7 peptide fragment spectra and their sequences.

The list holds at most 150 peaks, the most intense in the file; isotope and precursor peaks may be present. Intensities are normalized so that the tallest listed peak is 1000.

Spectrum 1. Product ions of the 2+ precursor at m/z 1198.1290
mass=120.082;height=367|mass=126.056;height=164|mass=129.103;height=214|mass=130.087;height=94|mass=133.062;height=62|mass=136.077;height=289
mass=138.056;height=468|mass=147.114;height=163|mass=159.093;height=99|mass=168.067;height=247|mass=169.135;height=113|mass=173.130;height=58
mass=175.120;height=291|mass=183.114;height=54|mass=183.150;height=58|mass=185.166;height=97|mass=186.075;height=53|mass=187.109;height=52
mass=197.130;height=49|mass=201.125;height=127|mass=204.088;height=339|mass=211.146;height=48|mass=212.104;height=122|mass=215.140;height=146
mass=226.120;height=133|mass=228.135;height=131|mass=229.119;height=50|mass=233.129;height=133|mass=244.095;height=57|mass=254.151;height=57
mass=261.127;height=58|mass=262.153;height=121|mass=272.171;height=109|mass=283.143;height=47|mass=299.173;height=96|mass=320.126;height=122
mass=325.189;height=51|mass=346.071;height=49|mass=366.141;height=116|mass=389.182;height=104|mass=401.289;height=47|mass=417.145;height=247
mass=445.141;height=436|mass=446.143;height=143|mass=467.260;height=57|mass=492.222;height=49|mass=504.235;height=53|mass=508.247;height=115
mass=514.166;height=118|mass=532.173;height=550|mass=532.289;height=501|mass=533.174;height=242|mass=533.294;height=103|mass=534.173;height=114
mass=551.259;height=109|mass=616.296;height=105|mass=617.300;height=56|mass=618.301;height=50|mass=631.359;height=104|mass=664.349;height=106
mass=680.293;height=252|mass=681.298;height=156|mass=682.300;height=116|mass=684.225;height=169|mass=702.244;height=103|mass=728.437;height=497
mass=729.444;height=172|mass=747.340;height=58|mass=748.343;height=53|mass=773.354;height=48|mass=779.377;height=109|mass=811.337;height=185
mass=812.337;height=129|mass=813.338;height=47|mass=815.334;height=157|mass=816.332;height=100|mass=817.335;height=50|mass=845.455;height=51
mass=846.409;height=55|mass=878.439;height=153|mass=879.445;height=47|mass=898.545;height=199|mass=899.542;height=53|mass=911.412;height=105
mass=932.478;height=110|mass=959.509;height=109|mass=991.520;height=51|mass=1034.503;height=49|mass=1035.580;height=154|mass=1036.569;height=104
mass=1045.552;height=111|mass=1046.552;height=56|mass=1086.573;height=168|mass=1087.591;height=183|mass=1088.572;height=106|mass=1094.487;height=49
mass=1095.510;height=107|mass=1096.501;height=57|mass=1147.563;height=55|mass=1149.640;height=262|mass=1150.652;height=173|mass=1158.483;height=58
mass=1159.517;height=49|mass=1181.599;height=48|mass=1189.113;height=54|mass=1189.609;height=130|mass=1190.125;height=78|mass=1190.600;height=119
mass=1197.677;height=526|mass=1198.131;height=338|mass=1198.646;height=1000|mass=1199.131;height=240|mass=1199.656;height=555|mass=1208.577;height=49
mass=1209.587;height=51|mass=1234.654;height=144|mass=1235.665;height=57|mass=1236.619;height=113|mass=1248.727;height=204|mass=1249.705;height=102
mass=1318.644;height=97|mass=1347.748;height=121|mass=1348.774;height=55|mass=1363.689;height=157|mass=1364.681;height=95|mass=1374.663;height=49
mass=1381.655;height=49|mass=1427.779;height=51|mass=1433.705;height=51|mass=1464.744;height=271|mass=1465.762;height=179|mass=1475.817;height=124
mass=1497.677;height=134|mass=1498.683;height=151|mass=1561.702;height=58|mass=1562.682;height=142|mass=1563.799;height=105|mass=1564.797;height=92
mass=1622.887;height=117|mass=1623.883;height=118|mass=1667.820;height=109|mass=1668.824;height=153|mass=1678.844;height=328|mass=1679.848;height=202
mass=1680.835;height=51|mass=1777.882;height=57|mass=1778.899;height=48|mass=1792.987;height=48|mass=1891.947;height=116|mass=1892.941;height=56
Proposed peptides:
1. ASEEWGLFQVVNHGIPTELIR, probability 90%
Ion assignments:
- 120.082: imm. F
- 159.093: imm. W
- 175.120: y1
- 401.289: y3
- 728.437: y6
- 729.444: y6 iso1
- 773.354: b7
- 898.545: y8
- 899.542: y8 iso1
- 1035.580: y9
- 1045.552: y18-H2O²⁺
- 1147.563: b10
- 1149.640: y10
- 1150.652: y10 iso1
- 1189.113: precursor-H2O²⁺
- 1189.609: precursor-NH3²⁺
- 1198.131: precursor²⁺
- 1248.727: y11
- 1347.748: y12
- 1475.817: y13
- 1622.887: y14
- 1623.883: y14 iso1
- 1667.820: b15
- 1668.824: b15 iso1
- 1792.987: y16

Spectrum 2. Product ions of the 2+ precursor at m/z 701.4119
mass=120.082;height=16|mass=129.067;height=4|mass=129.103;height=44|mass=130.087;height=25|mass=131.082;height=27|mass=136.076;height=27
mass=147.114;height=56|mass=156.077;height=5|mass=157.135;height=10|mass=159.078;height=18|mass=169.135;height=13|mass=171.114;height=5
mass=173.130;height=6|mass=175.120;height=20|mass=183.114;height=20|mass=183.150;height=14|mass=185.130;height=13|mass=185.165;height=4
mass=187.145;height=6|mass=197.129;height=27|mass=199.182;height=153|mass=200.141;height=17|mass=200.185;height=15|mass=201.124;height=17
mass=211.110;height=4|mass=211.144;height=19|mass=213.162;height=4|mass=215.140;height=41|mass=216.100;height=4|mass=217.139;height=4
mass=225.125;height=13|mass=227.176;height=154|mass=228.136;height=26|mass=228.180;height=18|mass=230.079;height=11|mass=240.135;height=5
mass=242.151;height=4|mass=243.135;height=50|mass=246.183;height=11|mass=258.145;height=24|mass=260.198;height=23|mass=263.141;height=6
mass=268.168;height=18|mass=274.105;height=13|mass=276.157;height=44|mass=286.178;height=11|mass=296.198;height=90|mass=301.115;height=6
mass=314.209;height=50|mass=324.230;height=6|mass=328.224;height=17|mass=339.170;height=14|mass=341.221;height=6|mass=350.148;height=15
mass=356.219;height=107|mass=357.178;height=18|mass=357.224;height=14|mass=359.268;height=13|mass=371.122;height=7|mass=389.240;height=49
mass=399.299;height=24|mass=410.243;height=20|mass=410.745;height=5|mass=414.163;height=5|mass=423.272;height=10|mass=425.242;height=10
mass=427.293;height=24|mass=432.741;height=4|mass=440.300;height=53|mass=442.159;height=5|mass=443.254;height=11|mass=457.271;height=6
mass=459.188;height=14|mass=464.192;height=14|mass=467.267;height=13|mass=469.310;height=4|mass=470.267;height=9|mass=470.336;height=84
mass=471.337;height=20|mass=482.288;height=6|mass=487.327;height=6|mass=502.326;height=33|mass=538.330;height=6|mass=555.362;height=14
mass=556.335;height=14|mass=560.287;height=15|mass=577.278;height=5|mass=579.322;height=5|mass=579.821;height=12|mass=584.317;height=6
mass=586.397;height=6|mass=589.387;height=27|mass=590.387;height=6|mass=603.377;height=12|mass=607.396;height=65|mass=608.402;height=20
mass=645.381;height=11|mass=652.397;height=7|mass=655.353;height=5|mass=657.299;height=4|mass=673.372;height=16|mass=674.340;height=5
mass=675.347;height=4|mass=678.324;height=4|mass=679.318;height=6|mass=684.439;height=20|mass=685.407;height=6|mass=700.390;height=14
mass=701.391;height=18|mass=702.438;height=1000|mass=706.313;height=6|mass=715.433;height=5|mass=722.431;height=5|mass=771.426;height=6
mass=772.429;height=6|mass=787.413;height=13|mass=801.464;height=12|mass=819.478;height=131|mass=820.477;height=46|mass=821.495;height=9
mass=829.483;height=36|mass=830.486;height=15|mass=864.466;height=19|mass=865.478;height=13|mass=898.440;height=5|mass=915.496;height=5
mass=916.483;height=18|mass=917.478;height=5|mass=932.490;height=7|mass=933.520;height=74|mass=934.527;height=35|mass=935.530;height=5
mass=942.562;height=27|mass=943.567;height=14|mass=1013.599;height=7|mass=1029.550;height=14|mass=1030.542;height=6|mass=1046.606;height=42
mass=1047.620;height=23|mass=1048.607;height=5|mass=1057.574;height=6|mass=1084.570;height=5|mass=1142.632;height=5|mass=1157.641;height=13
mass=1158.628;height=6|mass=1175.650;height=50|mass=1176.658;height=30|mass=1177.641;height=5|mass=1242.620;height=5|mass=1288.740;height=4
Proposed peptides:
1. ILEINPDHPIIK, probability 99%
Ion assignments:
- 129.103: y1-H2O
- 130.087: y1-NH3
- 147.114: y1
- 183.150: int. PI-CO
- 199.182: a2
- 200.141: int. IN-CO
- 200.185: a2 iso1
- 211.144: int. PI
- 215.140: int. LE-CO
- 225.125: int. LE-H2O
- 227.176: b2
- 228.136: int. IN
- 228.180: b2 iso1
- 243.135: int. LE
- 260.198: y2
- 324.230: int. PII
- 328.224: a3
- 339.170: int. EIN-H2O
- 350.148: int. PDH
- 356.219: b3
- 357.178: int. EIN
- 357.224: b3 iso1
- 410.243: y7²⁺
- 410.745: y7²⁺ iso1
- 464.192: int. NPDH
- 467.267: y8²⁺
- 469.310: b4
- 470.267: int. LEIN
- 470.336: y4
- 471.337: y4 iso1
- 560.287: int. PDHPI
- 579.322: y10-H2O²⁺
- 579.821: y10-NH3²⁺
- 607.396: y5
- 608.402: y5 iso1
- 673.372: int. PDHPII
- 722.431: y6
- 801.464: y7-H2O
- 819.478: y7
- 820.477: y7 iso1
- 932.490: b8
- 933.520: y8
- 934.527: y8 iso1
- 935.530: y8 iso2
- 1029.550: b9
- 1046.606: y9
- 1142.632: b10
- 1157.641: y10-H2O
- 1158.628: y10-NH3
- 1175.650: y10
- 1176.658: y10 iso1
- 1288.740: y11

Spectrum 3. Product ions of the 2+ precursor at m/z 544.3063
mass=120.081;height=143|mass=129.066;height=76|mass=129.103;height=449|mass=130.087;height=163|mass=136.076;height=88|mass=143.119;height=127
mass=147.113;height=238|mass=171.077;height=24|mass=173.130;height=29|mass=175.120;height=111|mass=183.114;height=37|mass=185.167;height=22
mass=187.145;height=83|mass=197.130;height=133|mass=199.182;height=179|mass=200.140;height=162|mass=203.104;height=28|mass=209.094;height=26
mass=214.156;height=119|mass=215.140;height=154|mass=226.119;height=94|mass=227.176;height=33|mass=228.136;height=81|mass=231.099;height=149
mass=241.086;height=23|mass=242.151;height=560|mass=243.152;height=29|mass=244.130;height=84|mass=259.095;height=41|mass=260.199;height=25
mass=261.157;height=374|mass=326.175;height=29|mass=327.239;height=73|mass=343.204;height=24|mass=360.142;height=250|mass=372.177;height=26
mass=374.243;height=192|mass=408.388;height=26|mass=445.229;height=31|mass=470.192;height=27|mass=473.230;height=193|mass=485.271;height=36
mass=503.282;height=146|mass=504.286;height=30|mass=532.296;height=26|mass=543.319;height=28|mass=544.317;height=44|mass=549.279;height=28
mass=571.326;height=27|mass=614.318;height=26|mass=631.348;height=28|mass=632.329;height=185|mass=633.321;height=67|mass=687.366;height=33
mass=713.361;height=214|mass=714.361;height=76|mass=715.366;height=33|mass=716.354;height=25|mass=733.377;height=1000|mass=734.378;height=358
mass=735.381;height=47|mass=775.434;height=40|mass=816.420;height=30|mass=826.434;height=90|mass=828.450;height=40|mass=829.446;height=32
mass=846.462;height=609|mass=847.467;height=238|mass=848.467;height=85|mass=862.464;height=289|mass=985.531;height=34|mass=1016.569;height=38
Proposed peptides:
1. AGIITEELNK, probability 99%
Ion assignments:
- 129.066: b2
- 129.103: y1-H2O
- 130.087: y1-NH3
- 147.113: y1
- 187.145: int. IT-CO
- 197.130: int. IT-H2O
- 199.182: int. II-CO
- 200.140: int. LN-CO
- 203.104: int. TE-CO
- 214.156: a3
- 215.140: int. IT
- 227.176: int. II
- 228.136: int. LN
- 231.099: int. TE
- 242.151: b3
- 243.152: b3 iso1
- 244.130: y2-NH3
- 259.095: int. EE
- 261.157: y2
- 360.142: int. TEE
- 372.177: int. EEL
- 374.243: y3
- 473.230: int. ITEE
- 485.271: y4-H2O
- 503.282: y4
- 504.286: y4 iso1
- 614.318: y5-H2O
- 632.329: y5
- 716.354: y6-NH3
- 733.377: y6
- 734.378: y6 iso1
- 735.381: y6 iso2
- 828.450: y7-H2O
- 829.446: y7-H2O iso1
- 846.462: y7
- 847.467: y7 iso1
- 848.467: y7 iso2
- 1016.569: y9

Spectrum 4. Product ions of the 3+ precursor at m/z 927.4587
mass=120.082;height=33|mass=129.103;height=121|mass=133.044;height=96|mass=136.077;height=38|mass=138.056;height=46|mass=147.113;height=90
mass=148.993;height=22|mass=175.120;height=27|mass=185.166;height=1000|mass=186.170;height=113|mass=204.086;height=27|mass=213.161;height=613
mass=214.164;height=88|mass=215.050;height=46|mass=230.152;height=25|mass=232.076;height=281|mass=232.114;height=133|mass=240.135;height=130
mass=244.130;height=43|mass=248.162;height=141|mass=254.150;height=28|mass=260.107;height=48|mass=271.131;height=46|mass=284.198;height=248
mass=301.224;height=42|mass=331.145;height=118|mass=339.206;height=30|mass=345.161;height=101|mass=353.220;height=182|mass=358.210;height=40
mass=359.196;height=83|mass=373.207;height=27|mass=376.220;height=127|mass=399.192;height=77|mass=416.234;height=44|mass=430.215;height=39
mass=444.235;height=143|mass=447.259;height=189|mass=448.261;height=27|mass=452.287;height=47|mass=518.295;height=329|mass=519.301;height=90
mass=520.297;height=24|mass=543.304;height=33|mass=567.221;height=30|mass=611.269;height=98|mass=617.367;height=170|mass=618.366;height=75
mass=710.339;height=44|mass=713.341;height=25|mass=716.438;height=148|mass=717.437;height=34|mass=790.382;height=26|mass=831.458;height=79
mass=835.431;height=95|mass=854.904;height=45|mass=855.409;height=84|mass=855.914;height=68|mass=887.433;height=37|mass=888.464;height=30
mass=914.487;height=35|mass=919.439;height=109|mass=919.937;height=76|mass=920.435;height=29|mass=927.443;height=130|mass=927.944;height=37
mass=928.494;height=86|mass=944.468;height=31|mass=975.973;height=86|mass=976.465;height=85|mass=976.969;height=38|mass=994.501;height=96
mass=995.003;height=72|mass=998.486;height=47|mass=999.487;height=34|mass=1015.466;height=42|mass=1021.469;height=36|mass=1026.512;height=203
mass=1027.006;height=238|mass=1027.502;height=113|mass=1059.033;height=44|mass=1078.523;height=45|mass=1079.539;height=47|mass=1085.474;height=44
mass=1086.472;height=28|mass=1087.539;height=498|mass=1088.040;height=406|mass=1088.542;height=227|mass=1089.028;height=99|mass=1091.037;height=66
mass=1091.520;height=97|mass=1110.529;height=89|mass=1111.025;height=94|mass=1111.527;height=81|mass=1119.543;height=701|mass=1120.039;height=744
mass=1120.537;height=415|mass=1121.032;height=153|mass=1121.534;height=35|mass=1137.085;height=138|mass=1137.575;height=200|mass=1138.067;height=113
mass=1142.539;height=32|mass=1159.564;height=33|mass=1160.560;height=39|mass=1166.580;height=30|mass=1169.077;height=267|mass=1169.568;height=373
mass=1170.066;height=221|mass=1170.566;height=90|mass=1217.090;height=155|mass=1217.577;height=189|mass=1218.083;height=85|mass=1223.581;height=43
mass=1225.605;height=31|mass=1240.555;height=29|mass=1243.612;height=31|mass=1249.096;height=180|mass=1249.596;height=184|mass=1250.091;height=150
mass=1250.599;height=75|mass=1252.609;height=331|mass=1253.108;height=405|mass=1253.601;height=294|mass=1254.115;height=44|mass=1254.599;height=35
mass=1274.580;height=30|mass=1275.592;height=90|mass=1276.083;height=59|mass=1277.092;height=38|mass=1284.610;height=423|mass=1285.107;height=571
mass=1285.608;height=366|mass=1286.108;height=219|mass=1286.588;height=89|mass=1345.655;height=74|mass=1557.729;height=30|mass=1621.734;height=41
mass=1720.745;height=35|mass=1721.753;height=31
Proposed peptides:
1. VIAC(cam)VGETLEEREAGSTM(ox)DVVAAQTK, probability 99%
Ion assignments:
- 129.103: y1-H2O
- 133.044: imm. C(cam)
- 147.113: y1
- 185.166: a2
- 186.170: a2 iso1
- 213.161: b2
- 214.164: b2 iso1
- 230.152: y2-H2O
- 232.076: int. AC(cam)
- 232.114: int. C(cam)V-CO
- 248.162: y2
- 260.107: int. C(cam)V
- 284.198: b3
- 331.145: int. AC(cam)V
- 345.161: int. IAC(cam)
- 358.210: y3-H2O
- 359.196: y3-NH3
- 376.220: y3
- 416.234: y8²⁺
- 444.235: b4
- 447.259: y4
- 448.261: y4 iso1
- 518.295: y5
- 519.301: y5 iso1
- 543.304: b5
- 617.367: y6
- 618.366: y6 iso1
- 716.438: y7
- 717.437: y7 iso1
- 790.382: y15²⁺
- 831.458: y8
- 854.904: y16²⁺
- 855.409: y16²⁺ iso1
- 855.914: y16²⁺ iso2
- 919.439: y17²⁺
- 919.937: y17²⁺ iso1
- 920.435: y17²⁺ iso2
- 975.973: y18²⁺
- 994.501: y19-CH4SO²⁺
- 995.003: y19-CH4SO²⁺ iso1
- 1026.512: y19²⁺
- 1027.006: y19²⁺ iso1
- 1027.502: y19²⁺ iso2
- 1059.033: y20-CH4SO²⁺
- 1079.539: y10
- 1087.539: y21-CH4SO²⁺
- 1088.040: y21-CH4SO²⁺ iso1
- 1088.542: y21-CH4SO²⁺ iso2
- 1091.037: y20²⁺
- 1110.529: y21-H2O²⁺
- 1111.025: y21-H2O²⁺ iso1
- 1111.527: y21-H2O²⁺ iso2
- 1119.543: y21²⁺
- 1120.039: y21²⁺ iso1
- 1120.537: y21²⁺ iso2
- 1121.032: y21²⁺ iso3
- 1160.560: y22-NH3²⁺
- 1166.580: y11
- 1169.077: y22²⁺
- 1217.090: y23-CH4SO²⁺
- 1223.581: y12
- 1240.555: y23-NH3²⁺
- 1249.096: y23²⁺
- 1249.596: y23²⁺ iso1
- 1250.091: y23²⁺ iso2
- 1250.599: y23²⁺ iso3
- 1252.609: y24-CH4SO²⁺
- 1253.108: y24-CH4SO²⁺ iso1
- 1253.601: y24-CH4SO²⁺ iso2
- 1275.592: y24-H2O²⁺
- 1276.083: y24-H2O²⁺ iso1
- 1284.610: y24²⁺
- 1285.107: y24²⁺ iso1
- 1285.608: y24²⁺ iso2
- 1286.108: y24²⁺ iso3
- 1557.729: b14

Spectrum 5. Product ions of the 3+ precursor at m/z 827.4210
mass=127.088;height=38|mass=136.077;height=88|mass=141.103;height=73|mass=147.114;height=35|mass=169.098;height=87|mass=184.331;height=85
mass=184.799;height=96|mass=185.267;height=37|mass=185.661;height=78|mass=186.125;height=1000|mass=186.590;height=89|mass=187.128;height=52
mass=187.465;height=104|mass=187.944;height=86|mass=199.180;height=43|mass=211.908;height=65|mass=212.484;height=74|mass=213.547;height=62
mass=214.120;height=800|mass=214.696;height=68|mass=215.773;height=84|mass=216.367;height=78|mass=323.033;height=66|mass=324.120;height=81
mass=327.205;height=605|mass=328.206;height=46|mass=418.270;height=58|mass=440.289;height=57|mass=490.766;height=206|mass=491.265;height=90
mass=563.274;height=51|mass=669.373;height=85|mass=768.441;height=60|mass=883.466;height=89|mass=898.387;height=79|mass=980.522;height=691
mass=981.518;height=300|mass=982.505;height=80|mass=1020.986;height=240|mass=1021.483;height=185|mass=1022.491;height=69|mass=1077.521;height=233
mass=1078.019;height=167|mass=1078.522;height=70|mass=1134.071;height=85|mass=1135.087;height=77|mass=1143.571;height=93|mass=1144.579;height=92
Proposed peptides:
1. NVIIWGNHSSTQYPDVNHATVK, probability 90%
Ion assignments:
- 136.077: imm. Y
- 147.114: y1
- 186.125: a2
- 187.128: a2 iso1
- 214.120: b2
- 327.205: b3
- 328.206: b3 iso1
- 418.270: y4
- 440.289: b4
- 490.766: y9²⁺
- 491.265: y9²⁺ iso1
- 669.373: y6
- 768.441: y7
- 883.466: y8
- 980.522: y9
- 981.518: y9 iso1
- 1020.986: y18²⁺
- 1021.483: y18²⁺ iso1
- 1077.521: y19²⁺
- 1078.019: y19²⁺ iso1
- 1078.522: y19²⁺ iso2
- 1134.071: y20²⁺

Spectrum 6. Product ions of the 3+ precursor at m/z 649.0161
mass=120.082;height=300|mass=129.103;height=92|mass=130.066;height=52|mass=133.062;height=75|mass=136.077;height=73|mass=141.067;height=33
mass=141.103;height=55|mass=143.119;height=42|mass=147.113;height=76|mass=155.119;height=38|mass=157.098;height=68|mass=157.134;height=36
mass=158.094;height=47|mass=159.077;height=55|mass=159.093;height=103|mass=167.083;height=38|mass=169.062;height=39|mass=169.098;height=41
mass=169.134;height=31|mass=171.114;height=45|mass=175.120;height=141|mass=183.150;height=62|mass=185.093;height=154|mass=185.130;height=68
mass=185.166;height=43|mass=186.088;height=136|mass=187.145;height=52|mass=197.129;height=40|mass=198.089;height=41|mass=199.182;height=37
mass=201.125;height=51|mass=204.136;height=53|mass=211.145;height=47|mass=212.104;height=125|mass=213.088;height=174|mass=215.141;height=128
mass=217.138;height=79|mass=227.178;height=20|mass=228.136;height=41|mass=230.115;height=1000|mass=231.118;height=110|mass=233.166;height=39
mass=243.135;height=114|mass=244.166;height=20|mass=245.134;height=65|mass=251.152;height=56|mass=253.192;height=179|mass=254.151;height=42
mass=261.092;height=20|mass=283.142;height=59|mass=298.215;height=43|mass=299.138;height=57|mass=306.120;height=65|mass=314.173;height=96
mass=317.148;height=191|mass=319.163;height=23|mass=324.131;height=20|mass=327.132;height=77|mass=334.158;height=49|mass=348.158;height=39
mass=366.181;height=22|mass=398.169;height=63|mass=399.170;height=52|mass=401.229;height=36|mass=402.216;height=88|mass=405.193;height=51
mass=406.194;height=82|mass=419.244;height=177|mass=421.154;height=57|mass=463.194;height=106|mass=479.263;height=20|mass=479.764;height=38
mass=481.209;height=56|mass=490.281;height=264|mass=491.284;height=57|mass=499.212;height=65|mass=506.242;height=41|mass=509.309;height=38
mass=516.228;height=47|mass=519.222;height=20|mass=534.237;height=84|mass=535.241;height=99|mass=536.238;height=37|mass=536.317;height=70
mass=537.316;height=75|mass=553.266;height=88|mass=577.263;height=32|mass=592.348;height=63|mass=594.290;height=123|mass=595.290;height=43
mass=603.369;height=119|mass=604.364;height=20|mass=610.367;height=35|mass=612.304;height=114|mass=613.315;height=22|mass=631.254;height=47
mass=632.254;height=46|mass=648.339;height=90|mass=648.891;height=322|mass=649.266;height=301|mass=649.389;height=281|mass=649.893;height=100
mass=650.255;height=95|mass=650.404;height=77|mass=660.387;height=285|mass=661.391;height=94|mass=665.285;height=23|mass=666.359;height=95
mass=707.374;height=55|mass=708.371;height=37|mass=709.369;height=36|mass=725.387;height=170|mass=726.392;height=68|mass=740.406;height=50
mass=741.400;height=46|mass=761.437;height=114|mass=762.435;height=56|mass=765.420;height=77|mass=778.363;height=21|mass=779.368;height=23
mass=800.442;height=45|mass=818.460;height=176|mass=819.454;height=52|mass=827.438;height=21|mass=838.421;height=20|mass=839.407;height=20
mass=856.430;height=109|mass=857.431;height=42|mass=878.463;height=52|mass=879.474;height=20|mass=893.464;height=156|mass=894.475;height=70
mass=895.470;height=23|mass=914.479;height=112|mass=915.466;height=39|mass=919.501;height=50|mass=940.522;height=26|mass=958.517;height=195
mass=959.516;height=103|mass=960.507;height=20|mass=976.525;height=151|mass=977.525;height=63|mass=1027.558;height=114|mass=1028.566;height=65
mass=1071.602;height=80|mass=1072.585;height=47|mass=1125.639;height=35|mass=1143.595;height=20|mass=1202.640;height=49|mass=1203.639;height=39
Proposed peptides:
1. DPNATIIMLGTGTGIAPFR, probability 99%
Ion assignments:
- 120.082: imm. F
- 158.094: y1-NH3
- 175.120: y1
- 185.093: a2
- 213.088: b2
- 283.142: int. PNA
- 299.138: a3
- 317.148: int. GTGT
- 327.132: b3
- 398.169: b4
- 401.229: y3-H2O
- 402.216: y3-NH3
- 419.244: y3
- 479.764: y10-H2O²⁺
- 481.209: b5-H2O
- 490.281: y4
- 491.284: y4 iso1
- 499.212: b5
- 594.290: b6-H2O
- 595.290: b6-H2O iso1
- 603.369: y5
- 612.304: b6
- 660.387: y6
- 661.391: y6 iso1
- 707.374: b7-H2O
- 708.371: b7-H2O iso1
- 725.387: b7
- 726.392: b7 iso1
- 761.437: y7
- 762.435: y7 iso1
- 800.442: y8-H2O
- 818.460: y8
- 838.421: b8-H2O
- 839.407: b8-NH3
- 856.430: b8
- 857.431: b8 iso1
- 919.501: y9
- 958.517: y10-H2O
- 959.516: y10-H2O iso1
- 976.525: y10
- 977.525: y10 iso1
- 1071.602: y11-H2O
- 1072.585: y11-NH3
- 1202.640: y12-H2O
- 1203.639: y12-H2O iso1

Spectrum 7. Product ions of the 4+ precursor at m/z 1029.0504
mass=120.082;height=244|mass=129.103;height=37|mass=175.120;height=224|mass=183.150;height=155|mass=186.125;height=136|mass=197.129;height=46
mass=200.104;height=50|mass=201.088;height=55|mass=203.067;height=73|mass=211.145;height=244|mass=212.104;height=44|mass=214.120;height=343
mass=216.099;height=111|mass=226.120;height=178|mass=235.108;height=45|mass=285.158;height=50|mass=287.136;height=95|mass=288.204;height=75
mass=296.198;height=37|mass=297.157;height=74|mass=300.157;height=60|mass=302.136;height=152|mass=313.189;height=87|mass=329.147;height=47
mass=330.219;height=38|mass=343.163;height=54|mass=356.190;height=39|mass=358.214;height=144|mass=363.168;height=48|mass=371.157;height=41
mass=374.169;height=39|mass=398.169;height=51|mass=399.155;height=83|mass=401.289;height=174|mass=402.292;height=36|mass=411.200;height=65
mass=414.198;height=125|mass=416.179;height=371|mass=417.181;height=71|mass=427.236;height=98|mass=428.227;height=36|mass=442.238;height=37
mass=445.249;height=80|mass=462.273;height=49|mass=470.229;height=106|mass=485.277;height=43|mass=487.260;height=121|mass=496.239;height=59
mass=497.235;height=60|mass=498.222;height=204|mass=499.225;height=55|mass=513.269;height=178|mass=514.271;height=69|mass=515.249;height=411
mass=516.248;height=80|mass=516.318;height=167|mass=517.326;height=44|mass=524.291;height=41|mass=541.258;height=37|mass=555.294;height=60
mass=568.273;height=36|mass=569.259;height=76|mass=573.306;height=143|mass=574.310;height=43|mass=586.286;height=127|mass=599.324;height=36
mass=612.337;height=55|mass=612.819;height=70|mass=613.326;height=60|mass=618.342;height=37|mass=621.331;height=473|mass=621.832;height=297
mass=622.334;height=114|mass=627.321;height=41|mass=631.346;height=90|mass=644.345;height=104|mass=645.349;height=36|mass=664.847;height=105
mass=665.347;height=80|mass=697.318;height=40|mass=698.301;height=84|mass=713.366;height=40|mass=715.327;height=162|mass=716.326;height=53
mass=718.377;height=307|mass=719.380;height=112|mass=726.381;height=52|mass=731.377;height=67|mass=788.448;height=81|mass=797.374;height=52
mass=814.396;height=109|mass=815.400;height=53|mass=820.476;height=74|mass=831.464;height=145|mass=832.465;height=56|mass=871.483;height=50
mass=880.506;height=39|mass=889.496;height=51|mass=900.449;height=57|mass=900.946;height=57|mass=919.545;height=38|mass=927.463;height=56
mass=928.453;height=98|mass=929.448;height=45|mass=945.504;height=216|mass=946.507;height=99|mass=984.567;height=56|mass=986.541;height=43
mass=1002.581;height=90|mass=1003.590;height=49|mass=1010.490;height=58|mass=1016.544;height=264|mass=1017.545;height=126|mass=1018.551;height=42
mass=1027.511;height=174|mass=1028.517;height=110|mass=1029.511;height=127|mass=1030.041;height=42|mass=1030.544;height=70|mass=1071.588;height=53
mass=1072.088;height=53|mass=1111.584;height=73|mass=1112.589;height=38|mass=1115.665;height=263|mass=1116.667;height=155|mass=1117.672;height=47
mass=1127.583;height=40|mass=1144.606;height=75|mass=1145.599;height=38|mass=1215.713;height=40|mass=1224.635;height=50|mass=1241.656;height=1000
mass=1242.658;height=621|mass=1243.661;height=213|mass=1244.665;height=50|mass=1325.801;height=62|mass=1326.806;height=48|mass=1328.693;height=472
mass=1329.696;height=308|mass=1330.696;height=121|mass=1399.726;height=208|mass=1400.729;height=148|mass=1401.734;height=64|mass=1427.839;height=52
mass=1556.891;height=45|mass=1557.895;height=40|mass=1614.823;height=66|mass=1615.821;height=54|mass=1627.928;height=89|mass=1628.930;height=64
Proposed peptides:
1. SDVNVAEVNVPVVGGHAGITILPLFSQASPQANLSDDLIR, probability 99%
Ion assignments:
- 120.082: imm. F
- 175.120: y1
- 183.150: int. LP-CO
- 186.125: int. VN-CO
- 197.129: int. VP
- 200.104: int. QA
- 201.088: int. AE
- 203.067: b2
- 211.145: int. LP
- 214.120: int. VN
- 216.099: int. SQ
- 226.120: int. PQ
- 235.108: int. FS
- 285.158: int. NVA
- 287.136: int. SQA
- 288.204: y2
- 296.198: int. VPV
- 297.157: int. PQA
- 300.157: int. VAE
- 302.136: b3
- 313.189: int. VNV
- 329.147: int. DVN
- 343.163: int. EVN
- 358.214: int. PLF
- 363.168: int. FSQ
- 374.169: int. SQAS
- 398.169: b4-H2O
- 399.155: b4-NH3
- 401.289: y3
- 402.292: y3 iso1
- 411.200: int. PQAN
- 414.198: int. NVAE
- 416.179: b4
- 417.181: b4 iso1
- 427.236: int. QANL
- 445.249: int. PLFS
- 497.235: b5-H2O
- 498.222: b5-NH3
- 499.225: b5-NH3 iso1
- 515.249: b5
- 516.248: b5 iso1
- 516.318: y4
- 517.326: y4 iso1
- 568.273: b6-H2O
- 569.259: b6-NH3
- 573.306: int. PLFSQ
- 574.310: int. PLFSQ iso1
- 586.286: b6
- 612.819: y11-NH3²⁺
- 613.326: y11-NH3²⁺ iso1
- 621.331: y11²⁺
- 621.832: y11²⁺ iso1
- 622.334: y11²⁺ iso2
- 631.346: y5
- 644.345: int. PLFSQA
- 645.349: int. PLFSQA iso1
- 664.847: y12²⁺
- 665.347: y12²⁺ iso1
- 697.318: b7-H2O
- 698.301: b7-NH3
- 715.327: b7
- 716.326: b7 iso1
- 718.377: y6
- 719.380: y6 iso1
- 797.374: b8-NH3
- 814.396: b8
- 815.400: b8 iso1
- 831.464: y7
- 832.465: y7 iso1
- 945.504: y8
- 946.507: y8 iso1
- 1010.490: b10-NH3
- 1016.544: y9
- 1017.545: y9 iso1
- 1018.551: y9 iso2
- 1071.588: b22²⁺
- 1072.088: b22²⁺ iso1
- 1127.583: y10-NH3
- 1144.606: y10
- 1224.635: y11-NH3
- 1241.656: y11
- 1242.658: y11 iso1
- 1243.661: y11 iso2
- 1244.665: y11 iso3
- 1328.693: y12
- 1329.696: y12 iso1
- 1330.696: y12 iso2
- 1399.726: y13
- 1400.729: y13 iso1
- 1401.734: y13 iso2
- 1614.823: y15
- 1615.821: y15 iso1

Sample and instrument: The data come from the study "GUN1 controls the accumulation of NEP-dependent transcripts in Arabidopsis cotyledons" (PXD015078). The sample was prepared from Arabidopsis thaliana. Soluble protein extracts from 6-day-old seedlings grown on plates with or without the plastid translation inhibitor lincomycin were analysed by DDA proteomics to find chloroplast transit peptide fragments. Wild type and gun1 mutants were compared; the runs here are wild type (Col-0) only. Peptides were produced with trypsin as the protease. The spectra were recorded on Q Exactive.